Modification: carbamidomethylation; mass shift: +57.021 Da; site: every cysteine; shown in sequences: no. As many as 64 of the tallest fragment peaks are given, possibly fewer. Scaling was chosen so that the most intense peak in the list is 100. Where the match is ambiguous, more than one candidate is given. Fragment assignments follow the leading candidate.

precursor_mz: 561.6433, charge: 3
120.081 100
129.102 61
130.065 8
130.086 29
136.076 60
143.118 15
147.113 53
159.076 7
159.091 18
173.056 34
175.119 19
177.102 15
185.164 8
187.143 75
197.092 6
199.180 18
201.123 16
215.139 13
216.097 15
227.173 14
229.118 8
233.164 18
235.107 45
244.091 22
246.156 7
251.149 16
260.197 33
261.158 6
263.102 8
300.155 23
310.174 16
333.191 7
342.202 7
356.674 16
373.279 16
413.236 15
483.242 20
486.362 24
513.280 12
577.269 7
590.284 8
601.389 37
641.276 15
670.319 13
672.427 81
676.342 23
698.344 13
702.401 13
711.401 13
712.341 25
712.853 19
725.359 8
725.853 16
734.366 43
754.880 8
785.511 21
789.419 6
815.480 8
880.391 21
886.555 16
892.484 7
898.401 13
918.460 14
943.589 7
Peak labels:
129.102,y1-H2O
130.086,y1-NH3
147.113,y1
173.056,b2
187.143,y3 2+
216.097,a3
244.091,b3
260.197,y2
300.155,internal LAD
342.202,internal DIL
373.279,y3
413.236,internal LADI
486.362,y4
577.269,b6-CH4SO
590.284,b12-H2O 2+
601.389,y5
641.276,b6
672.427,y6
676.342,b7-CH4SO
711.401,y13-H2O 2+
785.511,y7
880.391,b9-H2O
886.555,y8
898.401,b9
943.589,y9
First choice: DGALHM[Oxidation]VGTLADILLK - 0.99
Modifications: oxidation on M6
Elemental formula: C74H127N19O23S
Monoisotopic mass: 1681.9073 Da
Mass error: +0.5 ppm
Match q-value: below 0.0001
Precursor neutral mass: 1681.908 Da
Order taken from the database: D1-G2, L4-M6

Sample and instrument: Sample species: Nasonia vitripennis. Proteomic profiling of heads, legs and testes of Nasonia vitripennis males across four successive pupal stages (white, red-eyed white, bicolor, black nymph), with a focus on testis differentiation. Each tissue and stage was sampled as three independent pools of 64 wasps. Digestion protease: trypsin. Which instrument? Q Exactive HF.